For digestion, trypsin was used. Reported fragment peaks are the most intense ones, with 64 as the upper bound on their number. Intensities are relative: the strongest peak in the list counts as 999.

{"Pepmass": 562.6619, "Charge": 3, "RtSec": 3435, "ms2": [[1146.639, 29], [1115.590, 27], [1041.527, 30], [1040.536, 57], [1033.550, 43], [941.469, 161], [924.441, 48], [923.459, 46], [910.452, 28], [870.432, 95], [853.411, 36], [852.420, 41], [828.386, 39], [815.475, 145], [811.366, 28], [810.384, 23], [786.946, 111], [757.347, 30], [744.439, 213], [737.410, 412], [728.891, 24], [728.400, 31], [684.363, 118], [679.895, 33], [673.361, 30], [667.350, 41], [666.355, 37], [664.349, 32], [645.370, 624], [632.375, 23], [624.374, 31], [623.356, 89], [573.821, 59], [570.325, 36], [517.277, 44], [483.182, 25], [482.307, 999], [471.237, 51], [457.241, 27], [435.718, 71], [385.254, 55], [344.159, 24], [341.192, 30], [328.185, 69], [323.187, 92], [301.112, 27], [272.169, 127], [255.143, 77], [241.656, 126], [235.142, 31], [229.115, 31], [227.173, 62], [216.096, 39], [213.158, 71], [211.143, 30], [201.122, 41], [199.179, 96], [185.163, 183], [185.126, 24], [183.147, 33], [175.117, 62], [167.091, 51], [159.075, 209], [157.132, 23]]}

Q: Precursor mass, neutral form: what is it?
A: Neutral mass = 3 × (m/z − 1.00728) = 1684.964 Da.

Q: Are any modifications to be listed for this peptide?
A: None to report.

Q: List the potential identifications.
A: IVDIVLSHQGIIHKN
Conf.: almost certain
Close rivals: none

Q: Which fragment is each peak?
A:
624.37,y5
1033.55,y9
517.28,y9++
1146.64,y10
573.82,y10++
623.36,y11++
679.90,y12++
737.41,y13++
786.95,y14++
213.16,b2
328.19,b3
728.40,y13-H2O++
728.89,y13-NH3++
185.16,a2

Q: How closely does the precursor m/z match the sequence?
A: The calculated m/z equals 562.6614; accordingly, the error equals +0.8 ppm.

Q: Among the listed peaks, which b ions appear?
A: b2 and b3.